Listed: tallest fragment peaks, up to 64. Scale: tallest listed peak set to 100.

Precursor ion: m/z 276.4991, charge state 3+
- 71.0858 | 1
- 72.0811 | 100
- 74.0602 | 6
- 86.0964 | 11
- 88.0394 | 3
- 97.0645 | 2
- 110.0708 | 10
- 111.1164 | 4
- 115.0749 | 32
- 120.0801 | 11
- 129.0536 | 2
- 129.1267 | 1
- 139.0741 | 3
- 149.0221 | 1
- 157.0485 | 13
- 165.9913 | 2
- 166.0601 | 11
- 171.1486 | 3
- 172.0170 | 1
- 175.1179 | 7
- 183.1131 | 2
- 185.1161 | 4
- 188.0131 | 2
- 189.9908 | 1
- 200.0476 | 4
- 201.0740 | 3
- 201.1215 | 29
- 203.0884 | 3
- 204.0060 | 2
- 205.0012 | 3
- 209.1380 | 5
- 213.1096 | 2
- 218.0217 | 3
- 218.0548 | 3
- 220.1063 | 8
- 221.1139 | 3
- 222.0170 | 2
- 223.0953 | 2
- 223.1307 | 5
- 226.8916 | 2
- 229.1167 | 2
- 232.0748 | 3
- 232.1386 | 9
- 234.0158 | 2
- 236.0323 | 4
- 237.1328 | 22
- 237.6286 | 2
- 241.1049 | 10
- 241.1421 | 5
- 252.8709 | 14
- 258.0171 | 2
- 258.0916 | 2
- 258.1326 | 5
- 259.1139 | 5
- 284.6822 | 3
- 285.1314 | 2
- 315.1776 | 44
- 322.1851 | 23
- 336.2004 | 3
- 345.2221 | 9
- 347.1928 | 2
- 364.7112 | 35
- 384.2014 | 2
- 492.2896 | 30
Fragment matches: 175.1179 = y1, 232.1386 = y2, 345.2221 = y3, 492.2896 = y4, 315.1776 = y5²⁺, 364.7112 = y6²⁺, 336.2004 = b3, 171.1486 = a2, 209.1380 = VH-CO internal, 237.1328 = VH internal, 285.1314 = HF internal, 384.2014 = VHF internal, 72.0811 = immonium V, 86.0964 = immonium L/I, 110.0708 = immonium H, 120.0801 = immonium F
Hits: {"VVHFLGR": "99%"}
Modifications: none
Formula: C39H62N12O8
Calculated monoisotopic mass: 826.4814 Da
Matched intensity: 55%
Bonds covered: 6 of 6
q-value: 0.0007
Source protein: Glycogenin-1 (GYG1, P46976)
Position in protein: 210-216
Residues the ladder does not order: none

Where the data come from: Sample: Homo sapiens. Proteolysis: trypsin. Note that the instrument was Q Exactive.